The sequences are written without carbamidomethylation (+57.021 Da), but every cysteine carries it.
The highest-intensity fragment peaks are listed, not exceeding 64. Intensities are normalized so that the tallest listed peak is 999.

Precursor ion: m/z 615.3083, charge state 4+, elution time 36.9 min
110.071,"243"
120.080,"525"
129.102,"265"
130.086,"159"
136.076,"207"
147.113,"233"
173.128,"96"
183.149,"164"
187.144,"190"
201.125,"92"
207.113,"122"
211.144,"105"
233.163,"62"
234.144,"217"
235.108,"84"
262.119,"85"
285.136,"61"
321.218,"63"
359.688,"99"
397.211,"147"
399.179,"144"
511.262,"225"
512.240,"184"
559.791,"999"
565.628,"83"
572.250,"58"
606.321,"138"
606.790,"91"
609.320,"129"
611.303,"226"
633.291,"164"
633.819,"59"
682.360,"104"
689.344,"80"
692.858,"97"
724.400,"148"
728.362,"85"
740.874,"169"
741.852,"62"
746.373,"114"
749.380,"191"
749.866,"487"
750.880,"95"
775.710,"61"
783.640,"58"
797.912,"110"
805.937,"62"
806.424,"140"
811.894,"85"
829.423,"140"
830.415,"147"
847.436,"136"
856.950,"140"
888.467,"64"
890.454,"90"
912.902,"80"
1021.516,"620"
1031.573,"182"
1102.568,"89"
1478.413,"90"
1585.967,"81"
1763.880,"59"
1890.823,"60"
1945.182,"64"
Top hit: FNHFSLTLNTN[Deamidated]HGHILVDYSK (confidence 80%); or FNHFSLTLN[Deamidated]TNHGHILVDYSK (confidence 20%)
From protein: Glucose-6-phosphate isomerase (GPI, P06744)
Position in protein: 37-57
Protein's organism: Homo sapiens
Observed mass: 2457.204 Da
Fragment ions, assuming the first: 147.113 (y1) | 234.144 (y2) | 397.211 (y3) | 512.240 (y4) | 611.303 (y5) | 724.400 (y6) | 692.858 (y12++) | 749.866 (y13++) | 806.424 (y14++) | 856.950 (y15++) | 609.320 (y16+++) | 262.119 (b2) | 399.179 (b3) | 746.373 (b6) | 129.102 (y1-H2O) | 130.086 (y1-NH3) | 633.819 (y11-NH3++) | 740.874 (y13-H2O++) | 797.912 (y14-NH3++) | 1021.516 (y18-H2O++) | 728.362 (b6-H2O) | 173.128 (int. SL-CO) | 201.125 (int. SL) | 207.113 (int. FS-CO) | 235.108 (int. FS) | 285.136 (int. HF) | 110.071 (immonium H) | 120.080 (immonium F) | 136.076 (immonium Y)

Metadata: Sample origin: Homo sapiens. The proteins underwent trypsin digestion. For these spectra the fragmentation method was HCD.